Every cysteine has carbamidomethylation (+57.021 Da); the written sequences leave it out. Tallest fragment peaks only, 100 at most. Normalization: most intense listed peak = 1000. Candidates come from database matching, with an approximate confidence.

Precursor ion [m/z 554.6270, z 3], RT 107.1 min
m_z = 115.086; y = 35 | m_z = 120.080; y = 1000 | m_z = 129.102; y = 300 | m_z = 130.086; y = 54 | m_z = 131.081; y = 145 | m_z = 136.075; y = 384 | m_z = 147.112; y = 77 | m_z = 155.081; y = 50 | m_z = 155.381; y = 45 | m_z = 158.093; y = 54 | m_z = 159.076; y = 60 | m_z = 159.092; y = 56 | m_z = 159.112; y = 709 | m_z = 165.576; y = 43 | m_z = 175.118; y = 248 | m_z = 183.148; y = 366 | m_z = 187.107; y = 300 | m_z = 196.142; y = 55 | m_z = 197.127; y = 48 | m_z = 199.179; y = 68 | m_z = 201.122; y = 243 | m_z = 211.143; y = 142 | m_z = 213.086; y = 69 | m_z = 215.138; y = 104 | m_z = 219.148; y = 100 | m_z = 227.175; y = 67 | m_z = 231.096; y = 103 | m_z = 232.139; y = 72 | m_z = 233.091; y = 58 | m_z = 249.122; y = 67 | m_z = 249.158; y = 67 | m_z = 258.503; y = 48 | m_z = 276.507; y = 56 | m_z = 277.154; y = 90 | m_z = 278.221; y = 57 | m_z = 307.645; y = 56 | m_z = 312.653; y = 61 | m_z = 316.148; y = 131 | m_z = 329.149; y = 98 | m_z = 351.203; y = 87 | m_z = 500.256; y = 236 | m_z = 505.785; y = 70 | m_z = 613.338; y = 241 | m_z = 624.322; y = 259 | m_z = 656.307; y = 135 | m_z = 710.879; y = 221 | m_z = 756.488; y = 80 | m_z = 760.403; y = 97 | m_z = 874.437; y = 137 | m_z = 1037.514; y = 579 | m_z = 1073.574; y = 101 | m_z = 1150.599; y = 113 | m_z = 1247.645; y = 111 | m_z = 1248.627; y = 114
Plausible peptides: {"SVEVPIYNFITHSR": "99%"}
Modifications: none | Theoretical neutral mass: 1660.8573 Da | Precursor mass error: +1.1 ppm | Explained intensity: 65% | Backbone bonds with an ion: 10 of 13 | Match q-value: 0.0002 | Precursor neutral mass: 1660.859 Da | Order not fixed by the main ion series: S1-V2, T11-S13
Fragment assignments:
- F immonium, 120.080
- Y immonium, 136.075
- y1-NH3, 158.093
- a2, 159.112
- y1, 175.118
- int. PI-CO, 183.148
- b2, 187.107
- int. VP, 197.127
- int. PI, 211.143
- int. IT, 215.138
- int. IY-CO, 249.158
- int. IY, 277.154
- b3, 316.148
- y4, 500.256
- y5, 613.338
- y10++, 624.322
- y6, 760.403
- y7, 874.437
- y8, 1037.514
- y9, 1150.599
- y10, 1247.645

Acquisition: Taxonomy: Mytilus edulis. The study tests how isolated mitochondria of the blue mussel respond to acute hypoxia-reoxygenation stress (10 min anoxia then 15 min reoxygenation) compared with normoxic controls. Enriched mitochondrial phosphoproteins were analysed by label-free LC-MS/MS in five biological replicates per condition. The sample: material: digestive gland mitochondria; extract: phosphoprotein enrichment; treatment: hypoxia-reoxygenation (10 min anoxia, 15 min reoxygenation). enzyme=trypsin. Instrument used: Q Exactive.